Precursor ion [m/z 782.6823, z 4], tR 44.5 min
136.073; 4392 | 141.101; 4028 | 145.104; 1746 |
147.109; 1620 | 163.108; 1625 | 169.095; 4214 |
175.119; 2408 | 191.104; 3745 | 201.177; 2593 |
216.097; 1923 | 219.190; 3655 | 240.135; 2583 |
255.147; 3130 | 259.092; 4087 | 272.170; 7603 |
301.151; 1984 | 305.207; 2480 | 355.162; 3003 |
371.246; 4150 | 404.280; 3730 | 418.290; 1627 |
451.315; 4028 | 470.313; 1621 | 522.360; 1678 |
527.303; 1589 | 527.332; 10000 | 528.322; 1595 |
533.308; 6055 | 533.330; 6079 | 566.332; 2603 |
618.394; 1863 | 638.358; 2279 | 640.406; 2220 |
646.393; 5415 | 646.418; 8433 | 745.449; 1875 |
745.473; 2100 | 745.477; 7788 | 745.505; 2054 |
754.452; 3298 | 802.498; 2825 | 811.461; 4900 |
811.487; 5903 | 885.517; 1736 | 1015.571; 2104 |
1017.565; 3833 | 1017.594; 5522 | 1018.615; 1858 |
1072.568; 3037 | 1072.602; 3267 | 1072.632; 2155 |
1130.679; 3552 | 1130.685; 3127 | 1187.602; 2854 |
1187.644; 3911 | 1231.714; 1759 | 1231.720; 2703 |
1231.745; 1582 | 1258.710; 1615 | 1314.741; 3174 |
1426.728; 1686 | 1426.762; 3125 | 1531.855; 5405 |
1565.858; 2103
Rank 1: [iTRAQ8plex]-VEIVGTNITTQAVAPAAN[Deamidated]GGFGNLGVVPR
Probability: 90%
Could also be: -
Mods: an iTRAQ 8-plex tag on the N-terminus and deamidation on N18
Formula: C131[13C]7H227N38[15N]O43
Matched intensity: 52%
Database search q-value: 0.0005
Protein match: RRM domain-containing protein (Ahy_B08g094174, A0A444Y816)
Position in protein: 161-189
Species: Arachis hypogaea
Observed mass: 3126.700 Da
Residues whose order the peaks leave open: T6-N7, T10-A12, V13-A14, P15-A17, G20-F21
Peak annotations: {"175.119": "y1", "216.097": "internal TN", "240.135": "internal APA", "255.147": "y2-NH3", "272.170": "y2", "301.151": "internal TQA", "355.162": "internal PAAN[Deamidated]", "371.246": "y3", "404.280": "b1", "470.313": "y4", "527.332": "y5", "533.330": "b2", "640.406": "y6", "646.418": "b3", "745.477": "b4", "754.452": "y7", "802.498": "b5", "811.487": "y8", "885.517": "b6-H2O", "1015.571": "y10", "1017.594": "b7", "1072.602": "y11", "1130.679": "b8", "1187.602": "y12", "1231.720": "b9", "1314.741": "b10-H2O", "1426.728": "y15", "1531.855": "b12"}

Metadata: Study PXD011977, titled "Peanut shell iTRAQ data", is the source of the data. Organism of origin: Arachis hypogaea. Conditions of this sample: run type: fraction series; material: shell; extract: high-pH reversed-phase peptide fraction; itraq channels: mixed treatment conditions. Enzyme used for proteolysis: trypsin. The data come from TripleTOF 5600.